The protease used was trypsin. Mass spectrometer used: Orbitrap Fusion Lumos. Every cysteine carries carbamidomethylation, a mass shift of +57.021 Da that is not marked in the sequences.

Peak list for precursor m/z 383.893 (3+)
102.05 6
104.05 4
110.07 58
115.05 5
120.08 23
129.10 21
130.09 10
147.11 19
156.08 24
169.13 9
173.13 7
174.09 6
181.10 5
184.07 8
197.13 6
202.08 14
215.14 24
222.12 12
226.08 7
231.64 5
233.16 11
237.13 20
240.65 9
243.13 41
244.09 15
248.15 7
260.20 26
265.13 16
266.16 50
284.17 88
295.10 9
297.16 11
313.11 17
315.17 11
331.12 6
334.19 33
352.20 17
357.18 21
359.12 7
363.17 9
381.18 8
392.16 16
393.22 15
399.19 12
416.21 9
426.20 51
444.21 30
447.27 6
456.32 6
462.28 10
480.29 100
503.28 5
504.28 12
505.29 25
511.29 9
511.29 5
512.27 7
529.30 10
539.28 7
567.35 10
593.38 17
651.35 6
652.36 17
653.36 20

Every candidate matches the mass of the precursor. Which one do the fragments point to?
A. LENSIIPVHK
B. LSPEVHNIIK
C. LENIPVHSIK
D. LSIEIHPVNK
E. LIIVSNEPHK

Answer: A
Totals of matched b and y ions: 8 for A, 2 for B, 4 for C, 1 for D and 2 for E.

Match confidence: high
Fragment ions:
m/z 102.05: imm E
m/z 110.07: imm H
m/z 129.10: y1-H2O
m/z 130.09: y1-NH3
m/z 147.11: y1
m/z 169.13: int(PV-CO)
m/z 174.09: int(NS-CO)
m/z 184.07: int(NS-H2O)
m/z 197.13: int(PV)
m/z 202.08: int(NS)
m/z 215.14: a2
m/z 226.08: int(EN-H2O)
m/z 237.13: int(VH)
m/z 240.65: y4++
m/z 243.13: b2
m/z 244.09: int(EN)
m/z 266.16: y2-H2O
m/z 284.17: y2
m/z 297.16: int(NSI-H2O)
m/z 313.11: int(ENS-H2O)
m/z 315.17: int(NSI)
m/z 331.12: int(ENS)
m/z 334.19: int(PVH)
m/z 357.18: b3
m/z 416.21: a4
m/z 426.20: b4-H2O
m/z 444.21: b4
m/z 447.27: int(IPVH)
m/z 462.28: y4-H2O
m/z 480.29: y4
m/z 539.28: b5-H2O
m/z 593.38: y5